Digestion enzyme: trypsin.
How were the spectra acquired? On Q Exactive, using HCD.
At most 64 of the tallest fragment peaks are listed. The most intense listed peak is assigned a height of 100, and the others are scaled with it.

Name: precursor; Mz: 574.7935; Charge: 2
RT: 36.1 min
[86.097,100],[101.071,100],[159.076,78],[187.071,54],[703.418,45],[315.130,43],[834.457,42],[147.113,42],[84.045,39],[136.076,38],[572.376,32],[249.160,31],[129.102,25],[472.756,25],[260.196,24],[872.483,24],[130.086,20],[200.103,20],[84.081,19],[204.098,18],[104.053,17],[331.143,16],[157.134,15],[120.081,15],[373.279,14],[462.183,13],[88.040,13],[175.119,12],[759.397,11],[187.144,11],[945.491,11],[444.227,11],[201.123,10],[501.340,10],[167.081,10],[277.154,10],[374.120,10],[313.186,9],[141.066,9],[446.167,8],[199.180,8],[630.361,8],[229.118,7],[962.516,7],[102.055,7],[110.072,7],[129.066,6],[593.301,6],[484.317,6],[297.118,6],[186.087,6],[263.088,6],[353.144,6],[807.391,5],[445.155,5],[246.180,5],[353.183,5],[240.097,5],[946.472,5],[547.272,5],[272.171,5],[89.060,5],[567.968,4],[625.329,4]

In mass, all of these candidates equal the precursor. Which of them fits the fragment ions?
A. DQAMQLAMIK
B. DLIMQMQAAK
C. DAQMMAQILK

DAQMMAQILK, option C.

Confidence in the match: 0.99
Peaks accounted for: 84.05 Imm-Q-NH3; 84.08 Imm-K-NH3; 86.10 Imm-L/I; 88.04 a1; 101.07 Imm-Q; 104.05 Imm-M; 129.10 y1-H2O; 130.09 y1-NH3; 147.11 y1; 159.08 a2; 187.07 b2; 200.10 int. AQ; 260.20 y2; 263.09 int. MM; 297.12 b3-H2O; 313.19 int. AQI; 315.13 b3; 331.14 int. AQM; 373.28 y3; 444.23 int. MAQI; 446.17 b4; 462.18 int. AQMM; 484.32 y4-NH3; 501.34 y4; 572.38 y5; 703.42 y6; 834.46 y7; 945.49 y8-NH3; 962.52 y8